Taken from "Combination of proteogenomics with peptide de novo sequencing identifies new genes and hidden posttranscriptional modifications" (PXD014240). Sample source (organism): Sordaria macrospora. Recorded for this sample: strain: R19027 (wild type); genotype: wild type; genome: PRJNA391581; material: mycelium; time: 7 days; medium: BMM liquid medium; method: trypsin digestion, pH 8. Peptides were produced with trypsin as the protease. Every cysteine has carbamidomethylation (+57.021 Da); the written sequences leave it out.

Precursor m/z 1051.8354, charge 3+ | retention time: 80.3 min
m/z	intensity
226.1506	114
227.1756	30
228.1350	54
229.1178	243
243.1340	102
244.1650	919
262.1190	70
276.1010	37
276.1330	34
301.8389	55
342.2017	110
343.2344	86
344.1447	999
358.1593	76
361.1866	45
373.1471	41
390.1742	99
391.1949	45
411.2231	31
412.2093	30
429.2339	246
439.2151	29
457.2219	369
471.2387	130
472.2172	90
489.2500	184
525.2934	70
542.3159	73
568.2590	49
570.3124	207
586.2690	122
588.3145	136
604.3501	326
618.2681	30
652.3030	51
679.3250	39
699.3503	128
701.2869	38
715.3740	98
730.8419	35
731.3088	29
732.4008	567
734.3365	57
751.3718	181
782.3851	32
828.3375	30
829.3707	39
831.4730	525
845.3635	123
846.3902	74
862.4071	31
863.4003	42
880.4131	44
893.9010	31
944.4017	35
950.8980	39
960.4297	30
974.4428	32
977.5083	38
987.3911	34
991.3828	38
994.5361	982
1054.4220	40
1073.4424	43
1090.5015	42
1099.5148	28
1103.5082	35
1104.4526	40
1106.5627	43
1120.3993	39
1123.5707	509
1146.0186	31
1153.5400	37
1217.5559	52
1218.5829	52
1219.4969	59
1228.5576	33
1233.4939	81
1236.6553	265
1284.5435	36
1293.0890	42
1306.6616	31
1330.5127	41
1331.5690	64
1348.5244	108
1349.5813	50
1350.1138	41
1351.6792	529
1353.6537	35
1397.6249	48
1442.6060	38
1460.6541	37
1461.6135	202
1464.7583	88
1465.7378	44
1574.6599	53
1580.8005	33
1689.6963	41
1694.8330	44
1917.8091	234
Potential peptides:
#1 LDDLLEM(ox)QKDNQDDLDLEYVQFNVPK	secure, 99%
Chemical formula: C137H213N33O50S
Monoisotopic mass: 3152.4860 Da
Precursor error: -0.5 ppm
Cleavages seen: 19 of 25
Protein match: Ras-GAP domain-containing protein (SMACR_06397, A0A8S8ZC67)
Organism: Sordaria macrospora
Residues whose order the peaks leave open: L1-D2, K9-D10, N11-Q12, F22-N23, P25-K26
Marked peaks: LL internal 227.1756 | VQ internal 228.1350 | b2 229.1178 | LE internal 243.1340 | y2 244.1650 | FN internal 262.1190 | M(ox)Q internal 276.1010 | QF internal 276.1330 | DLL internal 342.2017 | y3 343.2344 | b3 344.1447 | DLE internal 358.1593 | FNV internal 361.1866 | QFN internal 390.1742 | YVQ internal 391.1949 | a4 429.2339 | b4-H2O 439.2151 | b4 457.2219 | y8-NH3++ 489.2500 | a5 542.3159 | b5 570.3124 | y5 604.3501 | b6 699.3503 | y6-NH3 715.3740 | y6 732.4008 | b7-CH4SO 782.3851 | y7 831.4730 | b14++ 845.3635 | b7 846.3902 | b16-NH3++ 950.8980 | b8 974.4428 | y8-NH3 977.5083 | y8 994.5361 | y9-NH3 1106.5627 | y9 1123.5707 | b10 1217.5559 | y10 1236.6553 | y11 1351.6792 | b23-NH3++ 1397.6249 | y12 1464.7583 | b14 1689.6963 | y14 1694.8330 | b16 1917.8091